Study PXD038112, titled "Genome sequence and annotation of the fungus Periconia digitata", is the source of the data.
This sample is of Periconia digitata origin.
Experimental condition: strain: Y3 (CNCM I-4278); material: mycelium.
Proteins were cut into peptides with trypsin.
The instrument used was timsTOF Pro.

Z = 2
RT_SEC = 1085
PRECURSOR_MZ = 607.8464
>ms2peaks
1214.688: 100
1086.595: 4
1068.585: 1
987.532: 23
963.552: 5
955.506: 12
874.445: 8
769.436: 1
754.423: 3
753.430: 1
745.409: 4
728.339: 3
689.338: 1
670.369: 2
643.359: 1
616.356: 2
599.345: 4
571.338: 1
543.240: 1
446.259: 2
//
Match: KVIEEAVADIK (near certain, 99%)
Formula: C54H95N13O18
Bonds covered: 9 of 10
Source protein: AAA+ ATPase domain-containing protein (PDIGIT_LOCUS6185, A0A9W4UD28)
Location: 122-132
Species: Periconia digitata
Measured neutral mass: 1213.678 Da
Stretches of unproven order: A8-D9
Fragment assignments:
446.259 → y4
571.338 → a5
599.345 → b5
616.356 → y6
670.369 → b6
745.409 → y7
769.436 → b7
874.445 → y8
955.506 → b9
987.532 → y9
1068.585 → b10
1086.595 → y10
1214.688 → precursor